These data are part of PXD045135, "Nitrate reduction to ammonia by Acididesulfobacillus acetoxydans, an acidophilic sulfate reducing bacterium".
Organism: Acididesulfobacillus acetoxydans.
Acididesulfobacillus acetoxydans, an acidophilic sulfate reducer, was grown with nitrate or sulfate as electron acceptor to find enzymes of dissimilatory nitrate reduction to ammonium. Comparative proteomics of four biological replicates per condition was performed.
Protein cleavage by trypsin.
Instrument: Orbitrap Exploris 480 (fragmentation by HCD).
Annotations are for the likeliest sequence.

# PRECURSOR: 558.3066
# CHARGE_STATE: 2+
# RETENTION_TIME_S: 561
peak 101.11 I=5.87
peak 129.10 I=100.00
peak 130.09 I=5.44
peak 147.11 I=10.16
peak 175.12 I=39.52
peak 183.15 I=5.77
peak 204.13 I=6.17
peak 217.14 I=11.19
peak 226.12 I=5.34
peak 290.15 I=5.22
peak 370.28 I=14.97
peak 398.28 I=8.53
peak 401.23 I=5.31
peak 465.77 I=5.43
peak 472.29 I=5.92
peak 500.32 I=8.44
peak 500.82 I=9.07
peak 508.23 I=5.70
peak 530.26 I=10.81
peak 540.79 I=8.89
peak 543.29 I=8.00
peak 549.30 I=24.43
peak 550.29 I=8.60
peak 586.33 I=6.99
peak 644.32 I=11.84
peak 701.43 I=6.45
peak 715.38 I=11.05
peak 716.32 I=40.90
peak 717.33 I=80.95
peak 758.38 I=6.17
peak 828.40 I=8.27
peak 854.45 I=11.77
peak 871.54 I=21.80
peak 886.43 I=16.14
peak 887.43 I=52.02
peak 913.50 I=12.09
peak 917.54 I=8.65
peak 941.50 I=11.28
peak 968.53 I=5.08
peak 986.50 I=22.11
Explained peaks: 175.12 y1 +R, 472.29 y4 +PSL, 586.33 y5 +N, 715.38 y6 +E, 401.23 b3 +MLR, 644.32 b5 +EN, 828.40 b7 +PS, 941.50 b8 +L, 854.45 y7-NH3, 217.14 a2, 549.30 p-H2O^2
Rank 1: MLRENPSLR
Conf.: 99%
Theoretical neutral mass: 1114.5917 Da
Mass error: +6.2 ppm
Intensity explained: 23%
Bond coverage: 5 of 8
From protein: Aminotransferase class I and II (DEACI_2848, A0A8S0Y3K8)
Measured neutral mass: 1114.599 Da
Order not shown by the fragments: M1-R3, P6-S7